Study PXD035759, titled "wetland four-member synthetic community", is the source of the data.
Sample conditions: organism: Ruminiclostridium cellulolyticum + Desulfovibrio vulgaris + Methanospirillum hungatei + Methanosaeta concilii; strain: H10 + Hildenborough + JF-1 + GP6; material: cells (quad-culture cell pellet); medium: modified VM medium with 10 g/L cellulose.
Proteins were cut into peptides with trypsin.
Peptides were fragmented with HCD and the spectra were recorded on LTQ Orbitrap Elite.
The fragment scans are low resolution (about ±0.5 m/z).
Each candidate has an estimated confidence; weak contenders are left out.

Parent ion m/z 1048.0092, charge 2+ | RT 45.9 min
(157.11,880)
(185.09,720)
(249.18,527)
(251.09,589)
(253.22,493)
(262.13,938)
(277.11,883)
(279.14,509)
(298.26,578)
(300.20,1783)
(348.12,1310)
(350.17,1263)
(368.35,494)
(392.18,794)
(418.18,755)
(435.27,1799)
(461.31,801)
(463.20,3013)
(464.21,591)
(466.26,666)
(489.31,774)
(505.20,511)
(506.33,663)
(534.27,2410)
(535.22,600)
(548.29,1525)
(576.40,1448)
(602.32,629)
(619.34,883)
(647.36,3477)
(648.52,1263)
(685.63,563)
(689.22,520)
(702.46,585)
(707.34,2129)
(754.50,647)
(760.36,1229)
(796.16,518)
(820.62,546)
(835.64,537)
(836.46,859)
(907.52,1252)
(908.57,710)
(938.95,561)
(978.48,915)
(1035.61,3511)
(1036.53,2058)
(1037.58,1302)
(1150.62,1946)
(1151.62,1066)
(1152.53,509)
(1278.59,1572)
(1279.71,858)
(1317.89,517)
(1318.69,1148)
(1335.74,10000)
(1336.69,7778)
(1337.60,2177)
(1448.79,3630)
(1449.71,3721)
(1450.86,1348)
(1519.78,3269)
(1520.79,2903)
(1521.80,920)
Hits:
* LADYLAIGQDGAAESMNISR: 0.99
Precursor mass error: -0.6 ppm | Intensity explained: 74% | Bond coverage: 15 of 19 | From protein: UPF0251 protein Ccel_0627 (Ccel_0627, B8I784) | Order taken from the database: L1-A2, S15-M16, N17-I18, S19-R20
Matched peaks: 262.13 y2; 489.31 y4; 707.34 y6; 836.46 y7; 907.52 y8; 978.48 y9; 1035.61 y10; 1150.62 y11; 1278.59 y12; 1335.74 y13; 1448.79 y14; 1519.78 y15; 185.09 b2; 300.20 b3; 463.20 b4; 576.40 b5; 647.36 b6; 602.32 y5-H2O; 1318.69 y13-NH3; 435.27 a4; 548.29 a5; 619.34 a6; 157.11 a2 or y1-H2O; 760.36 b7 or y15²⁺; 464.21 b4 iso1; 648.52 b6 iso1; 908.57 y8 iso1; 1036.53 y10 iso1; 1151.62 y11 iso1; 1279.71 y12 iso1; 1336.69 y13 iso1; 1449.71 y14 iso1; 1520.79 y15 iso1